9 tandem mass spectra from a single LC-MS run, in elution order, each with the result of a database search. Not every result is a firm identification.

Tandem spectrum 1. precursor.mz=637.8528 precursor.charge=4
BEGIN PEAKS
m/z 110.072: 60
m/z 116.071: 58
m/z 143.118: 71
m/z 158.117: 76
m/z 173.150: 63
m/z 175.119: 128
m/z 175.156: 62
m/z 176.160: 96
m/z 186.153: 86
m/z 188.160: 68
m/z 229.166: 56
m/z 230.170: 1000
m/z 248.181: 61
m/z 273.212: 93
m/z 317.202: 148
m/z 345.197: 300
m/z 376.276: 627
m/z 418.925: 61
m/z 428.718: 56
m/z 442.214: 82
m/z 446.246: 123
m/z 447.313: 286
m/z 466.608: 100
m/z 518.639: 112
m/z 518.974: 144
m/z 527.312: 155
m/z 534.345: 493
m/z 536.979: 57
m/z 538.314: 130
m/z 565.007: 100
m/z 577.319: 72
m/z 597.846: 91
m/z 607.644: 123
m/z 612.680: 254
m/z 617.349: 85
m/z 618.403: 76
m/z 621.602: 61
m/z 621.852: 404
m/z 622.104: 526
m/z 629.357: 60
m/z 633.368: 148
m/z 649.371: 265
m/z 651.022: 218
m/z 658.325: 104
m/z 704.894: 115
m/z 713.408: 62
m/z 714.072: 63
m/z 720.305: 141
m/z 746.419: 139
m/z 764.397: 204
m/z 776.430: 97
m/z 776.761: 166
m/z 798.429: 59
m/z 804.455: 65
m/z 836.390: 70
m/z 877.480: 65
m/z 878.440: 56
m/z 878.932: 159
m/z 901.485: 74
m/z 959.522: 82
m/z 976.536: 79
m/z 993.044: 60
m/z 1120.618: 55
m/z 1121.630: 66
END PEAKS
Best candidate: [TMT6plex]-DTPPK[TMT6plex]RE[Methyl]EM[Oxidation]VLDDSAK[TMT6plex]
Reliability: 0.40
Other contenders: [TMT6plex]-DTPPK[TMT6plex]REE[Methyl]M[Oxidation]VLDDSAK[TMT6plex] (prob. 0.40); [TMT6plex]-DTPPK[TMT6plex]R[Methyl]EEM[Oxidation]VLDDSAK[TMT6plex] (prob. 0.05)
Measured neutral mass: 2547.382 Da
Ions assigned for the first candidate:
| m/z | ion |
|---|---|
| 230.170 | intact tag |
| 376.276 | y1 |
| 622.104 | precursor-64^4+ isotope |
| 534.345 | y3 |
| 621.852 | precursor-64^4+ |
| 345.197 | b1 |
| 447.313 | y2 |
| 649.371 | y4 |
| 764.397 | y5 |
| 317.202 | a1 |
| 446.246 | b2 |
| 704.894 | b8-17^2+ |
| 959.522 | y7-17 |
| 877.480 | y6 |
| 713.408 | b8^2+ |

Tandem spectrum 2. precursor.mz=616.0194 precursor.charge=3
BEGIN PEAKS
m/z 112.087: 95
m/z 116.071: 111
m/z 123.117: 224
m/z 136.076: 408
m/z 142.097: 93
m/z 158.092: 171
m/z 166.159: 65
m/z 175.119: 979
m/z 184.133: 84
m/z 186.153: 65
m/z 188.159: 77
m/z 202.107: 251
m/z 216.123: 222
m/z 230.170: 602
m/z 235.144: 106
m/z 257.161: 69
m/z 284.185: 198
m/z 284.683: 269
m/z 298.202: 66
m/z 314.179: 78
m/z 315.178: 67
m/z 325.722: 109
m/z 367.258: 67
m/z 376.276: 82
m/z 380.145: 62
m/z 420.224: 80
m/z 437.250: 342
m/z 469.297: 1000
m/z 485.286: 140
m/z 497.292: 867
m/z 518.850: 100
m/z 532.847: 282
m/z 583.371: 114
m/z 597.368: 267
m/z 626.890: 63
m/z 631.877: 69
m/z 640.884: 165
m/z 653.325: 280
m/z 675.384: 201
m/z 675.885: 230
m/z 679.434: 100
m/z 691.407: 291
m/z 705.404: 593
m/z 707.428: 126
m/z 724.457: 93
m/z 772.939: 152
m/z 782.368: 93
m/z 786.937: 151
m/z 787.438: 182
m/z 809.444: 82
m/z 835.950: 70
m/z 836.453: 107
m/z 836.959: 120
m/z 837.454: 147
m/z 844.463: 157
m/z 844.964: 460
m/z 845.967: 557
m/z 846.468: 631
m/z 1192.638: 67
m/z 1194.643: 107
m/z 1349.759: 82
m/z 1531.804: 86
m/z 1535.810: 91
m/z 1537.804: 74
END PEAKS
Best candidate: [TMT6plex]-D[Dehydrated]GLPLK[TMT6plex]ESEYVR
Reliability: 0.85
Modifications: a TMT 6/10/11-plex tag on the N-terminus, dehydration on D1 and a TMT 6/10/11-plex tag on K6
Bond coverage: 8 of 11
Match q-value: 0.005
Measured neutral mass: 1845.036 Da
Ions assigned:
| m/z | ion |
|---|---|
| 469.297 | a3 |
| 175.119 | y1 |
| 497.292 | b3 |
| 230.170 | intact tag |
| 705.404 | b9^2+ |
| 136.076 | imm. Y |
| 437.250 | y3 |
| 532.847 | b6^2+ |
| 653.325 | y5 |
| 597.368 | b7^2+ |
| 675.885 | y9^2+ isotope |
| 675.384 | y9^2+ |
| 787.438 | b10^2+ isotope |
| 158.092 | y1-17 |
| 640.884 | b8^2+ |
| 786.937 | b10^2+ |
| 707.428 | b5 |
| 679.434 | a5 |
| 112.087 | imm. R-17 |
| 782.368 | y6 |
| 1349.759 | y9 |
| 420.224 | y3-17 |
| 257.161 | y2-17 |
| 631.877 | b8-18^2+ |
| 380.145 | int. SEY |

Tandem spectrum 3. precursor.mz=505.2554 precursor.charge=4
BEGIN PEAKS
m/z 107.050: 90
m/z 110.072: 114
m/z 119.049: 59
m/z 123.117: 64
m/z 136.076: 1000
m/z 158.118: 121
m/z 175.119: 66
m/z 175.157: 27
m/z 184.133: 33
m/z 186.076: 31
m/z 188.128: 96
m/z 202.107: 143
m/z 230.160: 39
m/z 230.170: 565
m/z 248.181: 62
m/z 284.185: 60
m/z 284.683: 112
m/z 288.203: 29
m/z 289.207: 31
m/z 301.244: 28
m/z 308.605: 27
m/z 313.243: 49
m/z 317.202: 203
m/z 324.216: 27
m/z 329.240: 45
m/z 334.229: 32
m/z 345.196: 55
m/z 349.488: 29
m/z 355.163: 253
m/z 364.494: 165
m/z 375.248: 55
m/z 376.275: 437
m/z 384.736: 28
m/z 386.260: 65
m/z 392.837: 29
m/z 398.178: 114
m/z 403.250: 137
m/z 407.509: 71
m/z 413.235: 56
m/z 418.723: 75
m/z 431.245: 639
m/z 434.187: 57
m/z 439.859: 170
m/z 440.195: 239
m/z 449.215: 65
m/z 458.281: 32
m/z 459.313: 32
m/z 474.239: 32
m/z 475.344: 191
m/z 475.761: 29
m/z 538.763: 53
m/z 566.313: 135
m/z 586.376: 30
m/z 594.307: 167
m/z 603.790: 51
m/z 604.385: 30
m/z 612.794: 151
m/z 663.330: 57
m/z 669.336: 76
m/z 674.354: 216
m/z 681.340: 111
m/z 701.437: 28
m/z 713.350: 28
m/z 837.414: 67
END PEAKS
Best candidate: [TMT6plex]-SNYSIMQEPPEVK[TMT6plex] with a calcium ion in place of two protons (+37.947 Da); the site is not settled
Reliability: 0.90
Measured neutral mass: 2016.992 Da
Ions assigned:
| m/z | ion |
|---|---|
| 136.076 | imm. Y |
| 431.245 | b2 |
| 230.170 | intact tag |
| 376.275 | y1 |
| 317.202 | b1 |
| 475.344 | y2 |
| 594.307 | b3 |
| 612.794 | y8^2+ |
| 403.250 | a2 |
| 566.313 | a3 |
| 681.340 | b4 |
| 669.336 | y9^2+ |
| 663.330 | b4-18 |
| 413.235 | b2-18 |
| 538.763 | y7-17^2+ |
| 603.790 | y8-18^2+ |
| 474.239 | y6-18^2+ |
| 289.207 | a1 |
| 604.385 | y3 |
| 586.376 | y3-18 |
| 701.437 | y4 |

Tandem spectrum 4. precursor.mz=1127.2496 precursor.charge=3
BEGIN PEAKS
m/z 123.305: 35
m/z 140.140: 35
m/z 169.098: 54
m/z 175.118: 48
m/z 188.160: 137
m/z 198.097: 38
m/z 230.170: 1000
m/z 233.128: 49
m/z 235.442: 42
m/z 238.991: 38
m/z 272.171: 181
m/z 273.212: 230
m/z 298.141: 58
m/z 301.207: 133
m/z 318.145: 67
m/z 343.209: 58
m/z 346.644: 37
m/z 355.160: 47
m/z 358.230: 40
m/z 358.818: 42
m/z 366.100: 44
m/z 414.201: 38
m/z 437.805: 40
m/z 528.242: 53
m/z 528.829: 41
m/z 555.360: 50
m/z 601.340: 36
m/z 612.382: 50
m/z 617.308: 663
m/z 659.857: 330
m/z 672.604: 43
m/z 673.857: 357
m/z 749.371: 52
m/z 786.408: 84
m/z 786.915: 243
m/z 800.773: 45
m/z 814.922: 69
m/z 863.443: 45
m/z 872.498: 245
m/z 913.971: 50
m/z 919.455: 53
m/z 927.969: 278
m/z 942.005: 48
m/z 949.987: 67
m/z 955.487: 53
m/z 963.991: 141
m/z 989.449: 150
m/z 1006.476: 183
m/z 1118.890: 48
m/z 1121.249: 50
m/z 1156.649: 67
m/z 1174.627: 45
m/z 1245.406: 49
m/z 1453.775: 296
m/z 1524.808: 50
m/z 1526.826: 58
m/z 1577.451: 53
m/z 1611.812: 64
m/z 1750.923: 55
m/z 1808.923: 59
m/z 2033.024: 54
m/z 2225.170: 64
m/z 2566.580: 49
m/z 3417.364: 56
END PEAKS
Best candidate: [TMT6plex]-AGGSN[Deamidated]GGSGNK[TMT6plex]PQGPEAPAEGLNPYGLVAPR isolated at M+1
Reliability: 0.90
Modifications: a TMT 6/10/11-plex tag on the N-terminus, deamidation on N5 and a TMT 6/10/11-plex tag on K11
Bond coverage: 17 of 30
Measured neutral mass: 3378.727 Da (M+1 peak)
Ions assigned:
| m/z | ion |
|---|---|
| 230.170 | intact tag |
| 617.308 | b5 |
| 673.857 | b11^2+ |
| 1453.775 | y14 |
| 927.969 | b16^2+ |
| 872.498 | y8 |
| 786.915 | b13^2+ isotope |
| 273.212 | a1 |
| 272.171 | y2 |
| 989.449 | b10 |
| 301.207 | b1 |
| 786.408 | b13^2+ |
| 814.922 | b14^2+ |
| 318.145 | int. PYG |
| 1156.649 | y11 |
| 1611.812 | b14-17 |
| 343.209 | y3 |
| 298.141 | int. PEA |
| 1750.923 | y17 |
| 2033.024 | y20 |
| 169.098 | int. AP |
| 919.455 | b16-17^2+ |
| 1121.249 | precursor-17^3+ |
| 555.360 | y5 |
| 612.382 | y6 |
| 1524.808 | y15 |
| 175.118 | y1 |
| 355.160 | int. GPEA |
| 863.443 | b15^2+ |
| 358.230 | b2 |

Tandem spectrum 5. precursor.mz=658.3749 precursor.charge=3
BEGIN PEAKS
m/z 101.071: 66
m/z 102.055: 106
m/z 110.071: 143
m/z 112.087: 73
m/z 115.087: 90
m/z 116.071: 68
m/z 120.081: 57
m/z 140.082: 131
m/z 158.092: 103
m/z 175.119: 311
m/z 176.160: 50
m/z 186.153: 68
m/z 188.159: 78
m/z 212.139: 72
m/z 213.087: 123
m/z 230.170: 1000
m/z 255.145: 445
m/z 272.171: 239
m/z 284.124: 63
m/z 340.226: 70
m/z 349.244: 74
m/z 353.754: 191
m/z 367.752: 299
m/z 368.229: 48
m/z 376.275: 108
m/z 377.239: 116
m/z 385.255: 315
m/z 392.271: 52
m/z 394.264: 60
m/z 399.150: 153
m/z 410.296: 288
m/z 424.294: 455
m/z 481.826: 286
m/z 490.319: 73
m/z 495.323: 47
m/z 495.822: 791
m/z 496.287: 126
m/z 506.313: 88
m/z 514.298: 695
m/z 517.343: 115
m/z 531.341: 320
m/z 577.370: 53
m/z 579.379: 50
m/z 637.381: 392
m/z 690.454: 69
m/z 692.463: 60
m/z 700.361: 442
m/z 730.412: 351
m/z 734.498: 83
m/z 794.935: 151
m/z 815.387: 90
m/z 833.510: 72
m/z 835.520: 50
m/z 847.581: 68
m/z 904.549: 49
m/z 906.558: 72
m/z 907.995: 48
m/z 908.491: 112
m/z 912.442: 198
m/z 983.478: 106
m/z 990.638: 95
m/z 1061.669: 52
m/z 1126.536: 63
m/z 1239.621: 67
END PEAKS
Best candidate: [TMT6plex]-FK[TMT6plex]LE[Methyl]APDADELPR
Reliability: 0.90
Modifications: a TMT 6/10/11-plex tag on the N-terminus, a TMT 6/10/11-plex tag on K2 and methylation on E4
Bond coverage: 11 of 12
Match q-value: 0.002
Measured neutral mass: 1972.103 Da
Ions assigned:
| m/z | ion |
|---|---|
| 230.170 | intact tag |
| 495.822 | b4^2+ |
| 514.298 | y4 |
| 424.294 | b3^2+ |
| 255.145 | y2-17 |
| 700.361 | y6 |
| 637.381 | b7^2+ |
| 730.412 | b9^2+ |
| 531.341 | b5^2+ |
| 385.255 | y3 |
| 175.119 | y1 |
| 367.752 | b2^2+ |
| 272.171 | y2 |
| 912.442 | y8 |
| 399.150 | int. PDAD |
| 794.935 | b10^2+ |
| 496.287 | y4-18 |
| 213.087 | int. PD |
| 377.239 | b1 |
| 102.055 | imm. E |
| 983.478 | y9 |
| 158.092 | y1-17 |
| 990.638 | b4 |
| 815.387 | y7 |
| 734.498 | b2 |
| 349.244 | a1 |
| 112.087 | imm. R-17 |
| 847.581 | b3 |
| 1239.621 | y11 |
| 284.124 | int. APD |
| 1126.536 | y10 |
| 120.081 | imm. F |
| 1061.669 | b5 |
| 368.229 | y3-17 |

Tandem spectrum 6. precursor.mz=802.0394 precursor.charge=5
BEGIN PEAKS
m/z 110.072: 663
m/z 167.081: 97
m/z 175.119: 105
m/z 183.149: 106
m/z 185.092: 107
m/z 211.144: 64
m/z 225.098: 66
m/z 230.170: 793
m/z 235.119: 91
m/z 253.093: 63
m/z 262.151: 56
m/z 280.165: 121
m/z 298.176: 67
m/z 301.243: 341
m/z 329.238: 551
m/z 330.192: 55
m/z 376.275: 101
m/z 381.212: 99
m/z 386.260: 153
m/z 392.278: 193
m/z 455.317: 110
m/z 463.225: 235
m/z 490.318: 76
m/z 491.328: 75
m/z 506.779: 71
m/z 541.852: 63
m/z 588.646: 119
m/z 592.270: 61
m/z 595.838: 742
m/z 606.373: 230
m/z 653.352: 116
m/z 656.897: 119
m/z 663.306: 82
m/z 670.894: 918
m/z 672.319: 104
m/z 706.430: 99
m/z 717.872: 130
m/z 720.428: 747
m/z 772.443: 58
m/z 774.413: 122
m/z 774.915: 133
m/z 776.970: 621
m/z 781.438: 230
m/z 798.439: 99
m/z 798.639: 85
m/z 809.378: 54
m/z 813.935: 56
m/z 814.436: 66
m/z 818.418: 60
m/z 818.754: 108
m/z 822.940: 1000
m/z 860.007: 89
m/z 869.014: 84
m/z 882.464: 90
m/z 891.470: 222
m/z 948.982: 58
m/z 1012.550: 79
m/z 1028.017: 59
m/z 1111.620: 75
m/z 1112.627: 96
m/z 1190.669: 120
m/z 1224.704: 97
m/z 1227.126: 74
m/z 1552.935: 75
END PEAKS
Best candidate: [TMT6plex]-VPK[TMT6plex]PTTEEVLPSLTSADHPLEDGLK[TMT6plex]AESGGSR isolated at M+1
Reliability: 0.99
Modifications: a TMT 6/10/11-plex tag on the N-terminus, a TMT 6/10/11-plex tag on K3 and a TMT 6/10/11-plex tag on K25
Bond coverage: 22 of 31
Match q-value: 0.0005
Measured neutral mass: 4005.161 Da (M+1 peak)
Ions assigned:
| m/z | ion |
|---|---|
| 822.940 | y14^2+ |
| 670.894 | b8^2+ |
| 230.170 | intact tag |
| 720.428 | b9^2+ |
| 595.838 | y10^2+ |
| 110.072 | imm. H |
| 776.970 | b10^2+ |
| 329.238 | b1 |
| 301.243 | a1 |
| 463.225 | y5 |
| 606.373 | b7^2+ |
| 891.470 | y15^2+ |
| 392.278 | b3^2+ |
| 774.915 | y13^2+ isotope |
| 717.872 | y12^2+ |
| 774.413 | y13^2+ |
| 280.165 | int. LPS-18 |
| 1190.669 | y10 |
| 653.352 | y11^2+ |
| 455.317 | int. PK[TMT6plex] |
| 818.754 | y22^3+ isotope |
| 185.092 | int. PS |
| 183.149 | int. LP-28 |
| 175.119 | y1 |
| 798.439 | precursor-17^5+ |
| 167.081 | int. PS-18 |
| 1112.627 | b17^2+ |
| 235.119 | int. HP |
| 882.464 | y15-18^2+ |
| 860.007 | b12-18^2+ |
| 798.639 | precursor-17^5+ isotope |
| 869.014 | b12^2+ |
| 663.306 | y7 |
| 491.328 | b5^2+ |
| 1552.935 | b10 |
| 1227.126 | y22^2+ |
| 298.176 | int. LPS |
| 814.436 | y14-18^2+ isotope |
| 225.098 | int. DH-28 |
| 211.144 | int. LP |
| 541.852 | b6^2+ |
| 253.093 | int. DH |
| 592.270 | y6 |
| 818.418 | y22^3+ |
| 1028.017 | y18^2+ |
| 948.982 | y16^2+ |
| 813.935 | y14-18^2+ |
| 262.151 | y2 |

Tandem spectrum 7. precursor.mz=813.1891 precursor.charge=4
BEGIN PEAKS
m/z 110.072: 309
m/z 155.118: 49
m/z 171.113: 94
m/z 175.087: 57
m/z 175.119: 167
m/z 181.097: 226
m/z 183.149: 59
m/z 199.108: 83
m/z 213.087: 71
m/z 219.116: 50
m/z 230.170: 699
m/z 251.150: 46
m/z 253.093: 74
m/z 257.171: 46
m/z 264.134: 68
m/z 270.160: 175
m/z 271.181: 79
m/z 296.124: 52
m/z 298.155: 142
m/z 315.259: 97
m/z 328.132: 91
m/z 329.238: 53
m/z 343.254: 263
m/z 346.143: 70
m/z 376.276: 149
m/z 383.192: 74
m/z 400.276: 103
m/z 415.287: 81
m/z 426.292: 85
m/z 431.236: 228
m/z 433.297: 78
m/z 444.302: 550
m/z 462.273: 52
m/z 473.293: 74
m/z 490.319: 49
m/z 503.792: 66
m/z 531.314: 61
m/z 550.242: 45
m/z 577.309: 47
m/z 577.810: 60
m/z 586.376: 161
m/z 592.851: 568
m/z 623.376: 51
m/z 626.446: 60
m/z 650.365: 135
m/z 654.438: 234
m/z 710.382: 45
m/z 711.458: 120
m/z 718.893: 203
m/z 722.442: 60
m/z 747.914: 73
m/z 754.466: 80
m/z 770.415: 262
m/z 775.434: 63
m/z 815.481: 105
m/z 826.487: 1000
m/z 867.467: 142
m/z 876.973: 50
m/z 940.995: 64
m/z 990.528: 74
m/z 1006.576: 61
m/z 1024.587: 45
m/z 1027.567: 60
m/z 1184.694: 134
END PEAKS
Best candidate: [TMT6plex]-LTPIGDPTM[Oxidation]VVEW[Oxidation]LHDGK[TMT6plex]PLEAANR
Reliability: 0.70
Measured neutral mass: 3248.727 Da
Ions assigned:
| m/z | ion |
|---|---|
| 826.487 | b6 |
| 230.170 | intact tag |
| 592.851 | y9^2+ |
| 444.302 | b2 |
| 110.072 | imm. H |
| 343.254 | b1 |
| 770.415 | y7 |
| 654.438 | b4 |
| 431.236 | y4 |
| 181.097 | int. TP-18 |
| 718.893 | y11^2+ |
| 175.119 | y1 |
| 867.467 | y13-18^2+ |
| 650.365 | y10^2+ |
| 1184.694 | y9 |
| 711.458 | b5 |
| 315.259 | a1 |
| 171.113 | int. IG |
| 328.132 | int. PTM[Oxidation]-18 |
| 426.292 | b2-18 |
| 199.108 | int. TP |
| 415.287 | int. GK[TMT6plex] |
| 253.093 | int. HD |
| 383.192 | int. PIGD |
| 990.528 | y15^2+ |
| 213.087 | int. DP |
| 346.143 | int. PTM[Oxidation] |
| 940.995 | y14^2+ |
| 775.434 | y12^2+ |
| 1006.576 | b8-18 |
| 626.446 | a4 |
| 251.150 | int. LH |
| 1024.587 | b8 |
| 710.382 | y11-17^2+ |

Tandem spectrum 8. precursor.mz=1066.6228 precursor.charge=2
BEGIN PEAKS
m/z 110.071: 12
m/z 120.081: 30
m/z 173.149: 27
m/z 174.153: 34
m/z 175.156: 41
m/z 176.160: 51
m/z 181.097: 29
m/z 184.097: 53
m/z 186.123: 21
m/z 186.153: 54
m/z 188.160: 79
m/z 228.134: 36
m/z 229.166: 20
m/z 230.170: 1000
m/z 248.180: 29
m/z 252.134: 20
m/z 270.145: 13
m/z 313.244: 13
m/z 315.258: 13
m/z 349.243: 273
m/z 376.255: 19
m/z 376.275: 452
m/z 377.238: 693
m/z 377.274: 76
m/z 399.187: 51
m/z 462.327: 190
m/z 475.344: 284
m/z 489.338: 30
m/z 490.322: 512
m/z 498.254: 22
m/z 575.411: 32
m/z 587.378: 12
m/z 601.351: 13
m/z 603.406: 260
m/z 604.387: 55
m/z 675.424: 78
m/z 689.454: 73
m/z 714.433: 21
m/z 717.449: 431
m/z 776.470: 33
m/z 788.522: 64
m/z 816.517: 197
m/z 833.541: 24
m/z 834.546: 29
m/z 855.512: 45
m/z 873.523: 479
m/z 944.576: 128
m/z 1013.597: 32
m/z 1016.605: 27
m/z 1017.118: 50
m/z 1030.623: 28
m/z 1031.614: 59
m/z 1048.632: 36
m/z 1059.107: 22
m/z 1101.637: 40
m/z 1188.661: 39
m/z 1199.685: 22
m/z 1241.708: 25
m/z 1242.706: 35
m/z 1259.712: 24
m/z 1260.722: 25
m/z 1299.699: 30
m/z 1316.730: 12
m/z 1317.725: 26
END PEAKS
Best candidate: [TMT6plex]-FILNVQSK[Succinyl]PTAEVK[TMT6plex]
Reliability: 0.90
Modifications: a TMT 6/10/11-plex tag on the N-terminus, succinylation on K8 and a TMT 6/10/11-plex tag on K14
Bond coverage: 13 of 13
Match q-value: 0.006
Measured neutral mass: 2131.231 Da
Ions assigned:
| m/z | ion |
|---|---|
| 230.170 | intact tag |
| 377.238 | b1 |
| 490.322 | b2 |
| 873.523 | y6 |
| 376.275 | y1 |
| 717.449 | b4 |
| 475.344 | y2 |
| 349.243 | a1 |
| 603.406 | b3 |
| 816.517 | b5 |
| 462.327 | a2 |
| 944.576 | b6 |
| 675.424 | y4 |
| 689.454 | a4 |
| 788.522 | a5 |
| 1031.614 | b7 |
| 604.387 | y3 |
| 399.187 | int. PTAE |
| 855.512 | y6-18 |
| 1101.637 | y7 |
| 1188.661 | y8 |
| 228.134 | int. LN |
| 1242.706 | b8-18 isotope |
| 776.470 | y5 |
| 1013.597 | b7-18 |
| 575.411 | a3 |
| 1299.699 | y9-17 |
| 120.081 | imm. F |
| 1260.722 | b8 isotope |
| 1241.708 | b8-18 |
| 1259.712 | b8 |
| 498.254 | int. K[Succinyl]PTA |
| 252.134 | int. PTA-18 |
| 270.145 | int. PTA |
| 1316.730 | y9 |

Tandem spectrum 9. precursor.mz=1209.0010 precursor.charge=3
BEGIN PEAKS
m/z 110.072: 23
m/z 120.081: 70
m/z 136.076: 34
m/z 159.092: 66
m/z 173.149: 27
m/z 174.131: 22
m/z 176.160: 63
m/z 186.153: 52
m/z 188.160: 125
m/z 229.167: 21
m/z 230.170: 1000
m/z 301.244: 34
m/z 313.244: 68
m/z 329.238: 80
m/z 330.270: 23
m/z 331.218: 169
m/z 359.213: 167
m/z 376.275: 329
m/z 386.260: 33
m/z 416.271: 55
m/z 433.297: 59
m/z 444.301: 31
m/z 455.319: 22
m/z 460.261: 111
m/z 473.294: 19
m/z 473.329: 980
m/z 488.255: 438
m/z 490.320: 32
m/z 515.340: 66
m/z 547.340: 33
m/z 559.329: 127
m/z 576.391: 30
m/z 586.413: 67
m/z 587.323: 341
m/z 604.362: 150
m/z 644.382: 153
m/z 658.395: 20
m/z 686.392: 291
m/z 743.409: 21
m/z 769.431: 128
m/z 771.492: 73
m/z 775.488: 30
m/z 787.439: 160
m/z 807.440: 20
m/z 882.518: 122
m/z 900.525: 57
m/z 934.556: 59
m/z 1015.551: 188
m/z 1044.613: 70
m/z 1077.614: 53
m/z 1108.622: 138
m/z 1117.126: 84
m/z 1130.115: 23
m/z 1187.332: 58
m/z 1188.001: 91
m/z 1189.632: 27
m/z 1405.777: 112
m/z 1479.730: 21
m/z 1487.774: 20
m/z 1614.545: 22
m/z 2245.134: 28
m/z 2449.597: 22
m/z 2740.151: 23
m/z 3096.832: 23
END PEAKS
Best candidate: [TMT6plex]-EEVVTIDTWM[Oxidation]QGLLK[TMT6plex]PTC[Carbamidomethyl]LYGQLPK[TMT6plex] isolated at M+2
Reliability: 0.75
Other contenders: [TMT6plex]-EEVVTIDTW[Oxidation]MQGLLK[TMT6plex]PTC[Carbamidomethyl]LYGQLPK[TMT6plex] isolated at M+2 (prob. 0.25)
Measured neutral mass: 3623.981 Da (M+2 peak)
Ions assigned for the first candidate:
| m/z | ion |
|---|---|
| 230.170 | intact tag |
| 473.329 | y2 |
| 488.255 | b2 |
| 587.323 | b3 |
| 376.275 | y1 |
| 686.392 | b4 |
| 1015.551 | b7 |
| 331.218 | a1 |
| 359.213 | b1 |
| 787.439 | b5 |
| 769.431 | b5-18 |
| 559.329 | a3 |
| 882.518 | b6-18 |
| 1405.777 | y10 |
| 460.261 | a2 |
| 771.492 | y5 |
| 586.413 | y3 |
| 159.092 | imm. W |
| 934.556 | y6 |
| 900.525 | b6 |
| 136.076 | imm. Y |
| 455.319 | y2-18 |
| 658.395 | a4 |

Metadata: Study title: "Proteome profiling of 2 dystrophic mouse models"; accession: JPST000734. The specimen is from Mus musculus. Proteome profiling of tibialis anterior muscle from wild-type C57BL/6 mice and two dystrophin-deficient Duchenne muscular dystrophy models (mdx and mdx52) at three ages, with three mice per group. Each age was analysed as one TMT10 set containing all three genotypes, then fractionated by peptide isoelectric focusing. Recorded for this sample: strain: C57BL/6 background; material: tibialis anterior muscle; health: mixed: healthy and Duchenne muscular dystrophy models; multiplexed genotypes: wild type, mdx, mdx52 (3 mice each); fraction: IEF fraction 58. The peptides come from proteins digested with trypsin. Data were collected with HCD fragmentation on Q Exactive.